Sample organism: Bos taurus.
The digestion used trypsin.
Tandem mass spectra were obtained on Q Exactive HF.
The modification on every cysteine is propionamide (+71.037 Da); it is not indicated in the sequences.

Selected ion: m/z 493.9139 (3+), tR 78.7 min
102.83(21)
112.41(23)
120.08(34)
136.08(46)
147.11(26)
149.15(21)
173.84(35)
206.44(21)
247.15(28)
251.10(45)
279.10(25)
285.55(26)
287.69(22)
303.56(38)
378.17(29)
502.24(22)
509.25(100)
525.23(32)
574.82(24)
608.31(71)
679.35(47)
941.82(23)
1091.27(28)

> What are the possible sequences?
DYVFYLAVGNYR - 99%

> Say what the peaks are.
509.25 [y4+] | 608.31 [y5+] | 679.35 [y6+] | 136.08 [imm. Y] | 251.10 [a2+] | 120.08 [imm. F] | 525.23 [b4+] | 378.17 [b3+] | 247.15 [internal-VF] | 279.10 [b2+]

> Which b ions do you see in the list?
b2, b3 and b4.

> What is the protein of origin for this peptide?
Mitochondrial fission 1 protein (FIS1, Q3T0I5), residues 72 to 83.

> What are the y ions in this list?
y4, y5 and y6.

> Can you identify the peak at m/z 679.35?
m/z 679.35 corresponds to y6+, i.e. the last 6 residues (AVGNYR), charge 1+.